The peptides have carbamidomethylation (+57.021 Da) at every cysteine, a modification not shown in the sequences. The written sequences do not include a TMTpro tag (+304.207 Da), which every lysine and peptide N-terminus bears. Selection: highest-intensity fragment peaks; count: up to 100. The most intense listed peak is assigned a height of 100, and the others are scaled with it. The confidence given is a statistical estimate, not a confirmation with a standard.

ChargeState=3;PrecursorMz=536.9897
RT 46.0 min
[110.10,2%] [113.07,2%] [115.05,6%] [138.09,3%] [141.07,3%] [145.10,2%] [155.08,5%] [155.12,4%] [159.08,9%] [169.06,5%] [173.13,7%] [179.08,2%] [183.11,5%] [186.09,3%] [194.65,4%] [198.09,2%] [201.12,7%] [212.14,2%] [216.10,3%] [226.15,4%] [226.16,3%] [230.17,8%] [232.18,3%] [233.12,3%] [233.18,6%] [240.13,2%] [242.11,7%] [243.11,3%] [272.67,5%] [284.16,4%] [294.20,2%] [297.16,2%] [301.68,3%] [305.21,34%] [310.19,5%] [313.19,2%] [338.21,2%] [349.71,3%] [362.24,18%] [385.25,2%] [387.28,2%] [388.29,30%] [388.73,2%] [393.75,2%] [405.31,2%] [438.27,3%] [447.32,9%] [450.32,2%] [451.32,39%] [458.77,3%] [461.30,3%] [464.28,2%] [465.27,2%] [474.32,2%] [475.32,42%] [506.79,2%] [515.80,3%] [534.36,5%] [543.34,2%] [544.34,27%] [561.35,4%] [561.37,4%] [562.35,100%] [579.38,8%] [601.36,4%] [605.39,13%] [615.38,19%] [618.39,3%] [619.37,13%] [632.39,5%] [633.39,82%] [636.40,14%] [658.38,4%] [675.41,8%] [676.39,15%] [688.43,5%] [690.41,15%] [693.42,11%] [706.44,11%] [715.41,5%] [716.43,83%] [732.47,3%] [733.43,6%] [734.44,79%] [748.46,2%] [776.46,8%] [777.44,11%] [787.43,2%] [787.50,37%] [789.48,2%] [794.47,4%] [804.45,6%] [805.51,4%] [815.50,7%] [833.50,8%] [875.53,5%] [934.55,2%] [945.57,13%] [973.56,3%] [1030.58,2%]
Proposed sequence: unassigned
Measured neutral mass: 1607.947 Da

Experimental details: The sample was obtained from Rattus norvegicus. Sample conditions: material: hippocampus; time: aged (70 weeks old at start); tmt mix: ethanol gavage and water gavage rats; fraction: 11. Proteins were subjected to digestion with trypsin. Instrument for these spectra: Q Exactive HF.